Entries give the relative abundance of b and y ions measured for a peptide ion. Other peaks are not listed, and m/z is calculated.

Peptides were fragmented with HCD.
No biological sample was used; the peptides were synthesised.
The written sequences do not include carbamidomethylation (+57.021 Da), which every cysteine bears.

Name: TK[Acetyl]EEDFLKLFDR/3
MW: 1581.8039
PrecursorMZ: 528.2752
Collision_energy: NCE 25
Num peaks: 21
175.119 11 y1
272.160 17 b2
290.146 1 y2
339.700 5 y5++
396.242 2 y6++
401.203 3 b3
437.214 6 y3
469.777 10 y7++
527.290 5 y8++
530.246 1 b4
550.298 11 y4
573.806 2 b9++
591.811 12 y9++
645.273 5 b5
656.333 100 y10++
678.393 6 y5
704.853 8 b11++
741.385 19 y11++
791.477 1 y6
792.341 3 b6
905.425 3 b7

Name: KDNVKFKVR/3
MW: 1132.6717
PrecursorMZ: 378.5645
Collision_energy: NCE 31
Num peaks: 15
175.119 27 y1
201.645 3 y3++
244.129 3 b2
274.187 31 y2
275.179 19 y4++
339.227 12 y5++
388.761 11 y6++
402.282 59 y3
445.782 20 y7++
457.241 7 b4
503.296 98 y8++
549.351 100 y4
585.336 4 b5
677.446 32 y5
776.514 6 y6

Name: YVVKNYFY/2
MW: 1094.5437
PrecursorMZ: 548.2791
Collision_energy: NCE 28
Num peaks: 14
182.081 100 y1
263.139 48 b2
329.150 18 y2
362.207 5 b3
384.208 3 b6++
457.742 2 b7++
490.302 2 b4
604.345 8 b5
606.256 2 y4
734.351 20 y5
767.409 50 b6
833.419 79 y6
914.477 32 b7
932.488 9 y7

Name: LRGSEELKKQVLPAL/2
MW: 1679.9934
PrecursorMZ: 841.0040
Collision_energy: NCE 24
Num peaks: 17
300.192 32 y3
413.276 7 y4
585.336 2 b10++
634.870 9 b11++
640.403 2 y6
672.331 2 b6
691.412 100 b12++
739.938 8 b13++
768.498 3 y7
775.457 21 b14++
784.462 3 y14++
785.415 3 b7
913.510 5 b8
1041.605 4 b9
1169.664 2 b10
1268.732 7 b11
1381.816 29 b12